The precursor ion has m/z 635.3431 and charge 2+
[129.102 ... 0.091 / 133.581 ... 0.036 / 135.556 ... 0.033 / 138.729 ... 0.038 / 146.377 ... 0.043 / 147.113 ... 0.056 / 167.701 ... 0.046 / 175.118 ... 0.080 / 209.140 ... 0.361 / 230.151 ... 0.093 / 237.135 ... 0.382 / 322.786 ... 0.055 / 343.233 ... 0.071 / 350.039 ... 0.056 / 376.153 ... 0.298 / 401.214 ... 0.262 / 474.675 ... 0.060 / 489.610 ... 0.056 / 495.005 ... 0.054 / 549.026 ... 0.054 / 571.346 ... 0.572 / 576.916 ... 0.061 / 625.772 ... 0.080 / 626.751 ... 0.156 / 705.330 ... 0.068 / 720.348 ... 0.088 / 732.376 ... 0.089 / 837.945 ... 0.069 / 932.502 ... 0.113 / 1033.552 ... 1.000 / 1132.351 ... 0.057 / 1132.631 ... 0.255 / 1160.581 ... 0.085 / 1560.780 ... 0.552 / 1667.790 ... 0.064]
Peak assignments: 175.12 -> y1, 209.14 -> a2, 237.14 -> b2, 720.35 -> y6, 932.50 -> y8, 1033.55 -> y9, 1132.63 -> y10
Match: HVTVLLSESER
Confidence in the match: 99%
PTMs: none
Chemical formula: C54H92N16O19
Intensity explained: 41%
Stretches of unproven order: V4-L5, L6-E10

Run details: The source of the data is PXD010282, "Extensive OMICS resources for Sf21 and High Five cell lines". The study's record names Spodoptera frugiperda and Trichoplusia ni. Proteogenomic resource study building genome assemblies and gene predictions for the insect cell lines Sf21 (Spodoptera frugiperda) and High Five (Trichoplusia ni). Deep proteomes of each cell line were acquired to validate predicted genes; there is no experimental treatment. Sample conditions: strain: High Five; material: cells; extract: tryptic peptides, high pH reversed-phase prefractionated; method: MaxQuant Andromeda peak list, HCD FTMS. The protein sample was treated with trypsin for digestion. Charge deconvolution was applied to those fragments whose charge was readable.